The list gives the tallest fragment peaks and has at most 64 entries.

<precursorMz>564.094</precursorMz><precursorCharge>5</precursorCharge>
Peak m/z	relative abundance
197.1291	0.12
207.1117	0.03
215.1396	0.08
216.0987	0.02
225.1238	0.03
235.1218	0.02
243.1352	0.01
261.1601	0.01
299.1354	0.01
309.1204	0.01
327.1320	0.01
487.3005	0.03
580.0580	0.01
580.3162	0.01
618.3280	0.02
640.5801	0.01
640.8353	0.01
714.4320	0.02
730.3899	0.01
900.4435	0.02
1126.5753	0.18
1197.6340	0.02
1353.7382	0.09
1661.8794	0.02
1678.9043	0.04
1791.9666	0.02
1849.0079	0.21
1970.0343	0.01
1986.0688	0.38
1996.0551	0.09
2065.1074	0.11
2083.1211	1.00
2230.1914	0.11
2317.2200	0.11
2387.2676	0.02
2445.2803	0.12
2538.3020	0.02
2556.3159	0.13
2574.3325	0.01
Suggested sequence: ELEGASFPHGLPLDRPRPETLSGQGR, 90%
Mods: none
Theoretical neutral mass: 2815.4365 Da
Bond coverage: 11 of 25
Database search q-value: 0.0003
Protein match: Linear gramicidin synthase subunit B (lgrB1, A0ABY3YSQ8)
Protein positions: 2317-2342
Species: Streptomyces rimosus
Peak identities: y19 = 2083.12, y18 = 1986.07, y17 = 1849.01, y24-H2O = 2556.32, y23 = 2445.28, y20 = 2230.19, y19-H2O = 2065.11, y21 = 2317.22, y12 = 1353.74, a2 = 215.14, y15 = 1678.90, b2-H2O = 225.12, int(PH) = 235.12, y15-NH3 = 1661.88, int(GAS) = 216.10, y11 = 1197.63, b2 = 243.14, y24 = 2574.33, b18 = 1970.03

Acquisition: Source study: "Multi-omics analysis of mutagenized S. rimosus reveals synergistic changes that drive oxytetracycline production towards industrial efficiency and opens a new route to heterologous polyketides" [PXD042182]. The sample originates from Streptomyces rimosus subsp. rimosus. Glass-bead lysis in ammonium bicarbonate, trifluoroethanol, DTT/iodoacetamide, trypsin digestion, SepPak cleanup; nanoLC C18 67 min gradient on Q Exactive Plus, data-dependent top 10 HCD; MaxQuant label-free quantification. Conditions of this sample: material: cells. Cleavage enzyme: trypsin. These are deconvoluted peaks, so an ion of higher charge, the precursor included, can appear at its 1+ m/z.